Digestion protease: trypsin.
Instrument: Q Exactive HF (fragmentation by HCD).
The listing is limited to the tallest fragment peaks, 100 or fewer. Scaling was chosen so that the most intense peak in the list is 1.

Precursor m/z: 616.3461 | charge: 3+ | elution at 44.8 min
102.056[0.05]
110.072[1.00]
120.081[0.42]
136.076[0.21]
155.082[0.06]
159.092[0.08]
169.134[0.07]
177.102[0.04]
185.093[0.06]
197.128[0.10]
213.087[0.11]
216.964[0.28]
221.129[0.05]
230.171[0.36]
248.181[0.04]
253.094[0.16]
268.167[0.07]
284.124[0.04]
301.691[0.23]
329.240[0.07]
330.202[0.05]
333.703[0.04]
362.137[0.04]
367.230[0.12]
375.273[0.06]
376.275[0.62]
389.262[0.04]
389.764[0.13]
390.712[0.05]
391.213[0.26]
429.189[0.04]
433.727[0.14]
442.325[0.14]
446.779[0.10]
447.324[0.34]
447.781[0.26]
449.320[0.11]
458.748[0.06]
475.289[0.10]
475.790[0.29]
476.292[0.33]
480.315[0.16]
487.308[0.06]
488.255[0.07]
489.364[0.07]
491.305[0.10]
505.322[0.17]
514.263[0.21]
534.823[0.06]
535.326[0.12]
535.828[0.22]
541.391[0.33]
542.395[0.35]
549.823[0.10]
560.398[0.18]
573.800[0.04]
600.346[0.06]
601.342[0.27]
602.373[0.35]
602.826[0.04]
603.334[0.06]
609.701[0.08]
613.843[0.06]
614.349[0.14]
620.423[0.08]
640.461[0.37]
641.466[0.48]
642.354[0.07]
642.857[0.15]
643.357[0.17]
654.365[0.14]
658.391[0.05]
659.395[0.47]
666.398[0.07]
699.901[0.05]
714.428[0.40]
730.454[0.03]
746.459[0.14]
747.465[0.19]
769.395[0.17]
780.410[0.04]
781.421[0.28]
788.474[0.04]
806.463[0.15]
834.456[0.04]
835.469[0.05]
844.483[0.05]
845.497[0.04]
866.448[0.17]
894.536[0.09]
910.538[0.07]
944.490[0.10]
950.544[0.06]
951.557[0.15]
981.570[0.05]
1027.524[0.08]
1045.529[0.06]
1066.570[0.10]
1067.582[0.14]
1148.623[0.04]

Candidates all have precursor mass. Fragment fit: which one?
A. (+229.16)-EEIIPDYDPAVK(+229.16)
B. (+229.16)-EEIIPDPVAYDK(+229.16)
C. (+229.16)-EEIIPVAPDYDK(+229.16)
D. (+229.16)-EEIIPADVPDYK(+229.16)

Answer: C, (+229.16)-EEIIPVAPDYDK(+229.16).

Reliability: 99%
Interpreted peaks: y1+ 376.275 | y2+ 491.305 | y3+ 654.365 | y4+ 769.395 | y5+ 866.448 | y5++ 433.727 | b2+ 488.255 | b3+ 601.342 | b4+ 714.428 | b6+ 910.538 | b7+ 981.570 | imm. E 102.056 | imm. Y 136.076 | tag ion 230.171